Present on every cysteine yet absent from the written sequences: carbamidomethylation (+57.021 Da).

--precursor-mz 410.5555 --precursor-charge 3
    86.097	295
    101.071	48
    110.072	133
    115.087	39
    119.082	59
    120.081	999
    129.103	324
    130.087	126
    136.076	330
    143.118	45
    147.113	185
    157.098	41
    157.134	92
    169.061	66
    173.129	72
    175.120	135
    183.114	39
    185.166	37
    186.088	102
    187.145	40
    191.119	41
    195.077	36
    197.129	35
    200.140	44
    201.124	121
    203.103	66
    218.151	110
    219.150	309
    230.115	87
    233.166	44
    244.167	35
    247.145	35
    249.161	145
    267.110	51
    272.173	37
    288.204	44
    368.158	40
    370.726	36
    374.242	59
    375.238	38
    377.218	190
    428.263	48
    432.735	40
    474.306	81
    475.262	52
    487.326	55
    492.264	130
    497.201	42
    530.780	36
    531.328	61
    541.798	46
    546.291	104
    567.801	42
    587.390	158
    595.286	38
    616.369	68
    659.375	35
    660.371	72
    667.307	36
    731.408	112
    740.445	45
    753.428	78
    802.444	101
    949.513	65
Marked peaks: 147.11: y1, 218.15: y2, 374.24: y4, 487.33: y5, 244.17: y5++, 616.37: y6, 753.43: y7, 377.22: y7++, 492.26: y9++, 541.80: y10++, 247.15: b2, 129.10: y1-H2O, 130.09: y1-NH3, 200.14: y2-H2O, 201.12: y2-NH3, 432.74: y8-H2O++, 219.15: a2, 157.10: internal-GV, 267.11: internal-EH, 368.16: internal-TEH, 497.20: internal-TEHE, 86.10: immonium L/I, 110.07: immonium H, 120.08: immonium F
Proposed peptide: FVTEHEIGVAK
Assignment confidence: 0.99
Modified residues: none; Chemical formula: C56H88N14O17; Calculated monoisotopic mass: 1228.6452 Da; Precursor error: -0.4 ppm; Matched intensity: 56%; Bonds covered: 8 of 10; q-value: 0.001; Specificity: one end was not made by the enzyme

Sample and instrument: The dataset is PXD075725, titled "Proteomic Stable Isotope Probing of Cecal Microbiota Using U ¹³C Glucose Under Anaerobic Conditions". Proteomic stable isotope probing was used to identify active members of mouse cecal microbiota that assimilate carbon from glucose. Cecal microbiota were incubated anaerobically in deoxygenated M9 medium with 100% U-13C glucose, and proteins were analysed by metaproteomics to measure 13C incorporation. Proteins extracted from anaerobic cultures, FASP trypsin digestion (30 kDa filters), desalted; 1 µg peptides on XSelect CSH C18 nanoLC, 90 min gradient, Orbitrap Fusion DDA, HCD MS2 at 30,000 resolution, 5 m/z isolation window. Sample details: organism: mouse cecal microbiota; treatment: 100% U-13C glucose labelling; medium: deoxygenated M9 medium with 0.3 g/L sodium thioglycolate; setting: anaerobic incubation. Digestion: trypsin. Fragmentation by HCD; spectra measured on Orbitrap Fusion Lumos.